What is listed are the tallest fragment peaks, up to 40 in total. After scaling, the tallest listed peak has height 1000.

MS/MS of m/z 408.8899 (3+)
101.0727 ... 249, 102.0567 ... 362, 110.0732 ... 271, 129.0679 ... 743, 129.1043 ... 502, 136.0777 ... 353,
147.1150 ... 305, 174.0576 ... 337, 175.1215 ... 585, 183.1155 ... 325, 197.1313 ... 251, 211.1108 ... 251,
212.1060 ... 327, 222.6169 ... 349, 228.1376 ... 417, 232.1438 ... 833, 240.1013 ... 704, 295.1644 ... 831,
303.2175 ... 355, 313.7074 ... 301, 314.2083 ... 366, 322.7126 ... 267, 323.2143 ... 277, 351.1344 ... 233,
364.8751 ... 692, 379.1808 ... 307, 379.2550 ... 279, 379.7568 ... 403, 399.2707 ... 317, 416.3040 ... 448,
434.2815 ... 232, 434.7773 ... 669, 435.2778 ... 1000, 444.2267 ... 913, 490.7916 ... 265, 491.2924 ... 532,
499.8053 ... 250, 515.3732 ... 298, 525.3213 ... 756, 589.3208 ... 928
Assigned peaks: 175.1215 = y1 +R, 232.1438 = y2 +G, 444.2267 = y4 +PD, 222.6169 = y4++, 101.0727 = a1, 110.0732 = imm(H)
Likeliest peptide: QHSTTILPDGR (0.90)
Theoretical neutral mass: 1223.6258 Da | Precursor error: +18.0 ppm | Order not fixed by the main ion series: Q1-L7, P8-D9

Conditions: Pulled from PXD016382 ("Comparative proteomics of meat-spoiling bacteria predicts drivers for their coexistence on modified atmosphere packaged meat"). Sample conditions: material: bacterial cells; medium: meat simulation medium; time: exponential growth phase. Protein digestion was performed with trypsin. Data were collected with HCD fragmentation on Q Exactive HF-X.